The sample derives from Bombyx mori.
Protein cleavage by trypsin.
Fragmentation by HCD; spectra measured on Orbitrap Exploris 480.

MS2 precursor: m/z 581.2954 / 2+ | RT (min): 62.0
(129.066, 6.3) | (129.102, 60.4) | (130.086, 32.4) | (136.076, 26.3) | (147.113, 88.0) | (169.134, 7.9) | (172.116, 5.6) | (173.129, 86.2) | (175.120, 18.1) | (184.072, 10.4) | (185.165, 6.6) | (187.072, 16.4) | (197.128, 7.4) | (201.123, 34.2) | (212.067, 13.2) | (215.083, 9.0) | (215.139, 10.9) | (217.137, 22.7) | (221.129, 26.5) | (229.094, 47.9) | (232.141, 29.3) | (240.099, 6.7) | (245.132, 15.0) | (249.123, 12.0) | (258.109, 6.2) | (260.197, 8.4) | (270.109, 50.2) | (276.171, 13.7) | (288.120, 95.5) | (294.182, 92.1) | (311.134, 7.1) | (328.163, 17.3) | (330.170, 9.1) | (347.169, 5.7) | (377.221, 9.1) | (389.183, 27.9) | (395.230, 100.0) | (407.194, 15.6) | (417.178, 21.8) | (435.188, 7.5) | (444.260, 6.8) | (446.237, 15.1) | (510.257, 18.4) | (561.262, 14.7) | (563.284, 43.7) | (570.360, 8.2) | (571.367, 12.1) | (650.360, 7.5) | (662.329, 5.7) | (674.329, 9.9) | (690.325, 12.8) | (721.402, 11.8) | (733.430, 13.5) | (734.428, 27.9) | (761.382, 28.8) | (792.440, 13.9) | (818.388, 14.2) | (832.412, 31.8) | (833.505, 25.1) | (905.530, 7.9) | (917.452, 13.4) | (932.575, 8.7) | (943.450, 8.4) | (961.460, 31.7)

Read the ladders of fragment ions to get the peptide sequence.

The precursor's neutral mass is 1160.576 Da, given m/z 581.2954 and charge 2+.

We read the y series from the C-terminus, starting from water plus a proton (19.018):
y1 175.120: +156.102 = R
y2 232.141: +57.021 = G
y3 347.169: +115.028 = D
y4 446.237: +99.068 = V
y5 561.262: +115.025 = D
y7 761.382: +200.120 = a gap consistent with L/I + S, or T + V
y8 832.412: +71.030 = A
y9 961.460: +129.048 = E
Gap between the last y ion and the whole peptide (MH+): 200.12 = a gap consistent with L/I + S, or T + V

b series, N-terminal end first, starting from the mass of a proton (1.007):
b2 201.123: +200.116 = a gap consistent with L/I + S, or T + V
b3 330.170: +129.047 = E

These singly charged ions give only part of the sequence: {200.116}EA{200.120}DVDGR.

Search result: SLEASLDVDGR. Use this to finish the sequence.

200.116: SL, 200.116 by calculation
200.120: SL, 200.116 by calculation
The whole peptide comes to 1160.567 Da, against 1160.576 measured.

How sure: 0.90
Peak assignments: y1 (175.120), y2 (232.141), y3 (347.169), y4 (446.237), y5 (561.262), y7 (761.382), y8 (832.412), y9 (961.460), b2 (201.123), b3 (330.170), y9-H2O (943.450), a2 (173.129), int EAS-H2O (270.109), int EAS (288.120)